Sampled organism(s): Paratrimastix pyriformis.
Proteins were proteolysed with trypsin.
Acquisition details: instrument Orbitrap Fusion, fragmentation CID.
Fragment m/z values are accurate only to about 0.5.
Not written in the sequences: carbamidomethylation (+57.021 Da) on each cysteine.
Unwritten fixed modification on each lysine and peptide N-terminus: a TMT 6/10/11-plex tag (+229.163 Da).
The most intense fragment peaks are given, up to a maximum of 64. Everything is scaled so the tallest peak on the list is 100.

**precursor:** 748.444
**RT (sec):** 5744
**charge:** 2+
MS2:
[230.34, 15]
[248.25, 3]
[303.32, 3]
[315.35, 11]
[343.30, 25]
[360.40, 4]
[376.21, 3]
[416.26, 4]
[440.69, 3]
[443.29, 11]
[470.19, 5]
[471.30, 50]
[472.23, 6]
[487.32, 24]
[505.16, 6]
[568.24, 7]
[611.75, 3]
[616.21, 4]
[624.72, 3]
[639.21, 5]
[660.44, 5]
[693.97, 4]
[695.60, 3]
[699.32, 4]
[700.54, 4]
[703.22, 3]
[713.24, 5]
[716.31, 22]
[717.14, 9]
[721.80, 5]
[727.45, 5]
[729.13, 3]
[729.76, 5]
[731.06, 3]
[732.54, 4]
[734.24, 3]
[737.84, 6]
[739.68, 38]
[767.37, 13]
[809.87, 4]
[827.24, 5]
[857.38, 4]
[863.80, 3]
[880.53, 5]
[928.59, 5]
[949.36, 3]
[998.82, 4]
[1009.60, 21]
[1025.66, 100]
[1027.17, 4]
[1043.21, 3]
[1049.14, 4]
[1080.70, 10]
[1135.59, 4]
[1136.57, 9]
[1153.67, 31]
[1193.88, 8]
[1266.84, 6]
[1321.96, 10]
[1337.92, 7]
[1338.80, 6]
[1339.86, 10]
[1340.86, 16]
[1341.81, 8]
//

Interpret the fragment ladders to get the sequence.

The precursor has m/z 748.444 and charge 2+, which gives a neutral mass of 1494.873 Da.

y-ion series, C-terminus onward, starting at 19.018 (water plus a proton):
y ion 303.32: +284.30 = a gap that fits F + H, or H + M(+15.99), or Q + R (order open)
y ion 416.26: +112.94 = L/I
y ion 487.32: +71.06 = A
y ion 857.38: +370.06 = an unresolved gap
y ion 928.59: +71.21 = A
y ion 1025.66: +97.07 = P
y ion 1153.67: +128.01 = Q
Intact peptide (MH+) less the final y ion: 342.21 = L/I with the terminal +229.16

b-ion series, N-terminus onward, starting at 1.007 (a proton):
b1 343.30: +342.29 = L/I with the terminal +229.16
b2 471.30: +128.00 = Q
b ion 767.37: +296.07 = an unresolved gap
b ion 880.53: +113.16 = L/I
b ion 1009.60: +129.07 = E
b ion 1080.70: +71.10 = A
b ion 1193.88: +113.18 = L/I
b ion 1321.96: +128.08 = a gap that fits Q, or A + G (order open)
Difference between MH+ less water and the last b ion: 155.91 = R

Given the precursor mass, the b ion at 767.37 and the y ion at 857.38 break bonds that are 127.86 apart: Q

These steps get as far as LQPAQLEAL<128.08>R, leaving the gaps open. L = Leu or Ile.

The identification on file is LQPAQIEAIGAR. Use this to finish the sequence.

- GA: calculated 128.059, observed 128.08
Its calculated mass is 1494.872 Da, and the precursor gives 1494.873.

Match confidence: high, 99%
What each peak is:
y3 303.32
a1 315.35
b1 343.30
y4 416.26
a2 443.29
b2 471.30
b2+i 472.23
y5 487.32
parent-H2O(2+) 739.68
b5 767.37
y8 857.38
b6 880.53
y9 928.59
b7 1009.60
y10 1025.66
b8 1080.70
y11-H2O 1135.59
y11-NH3 1136.57
y11 1153.67
b9 1193.88
b11 1321.96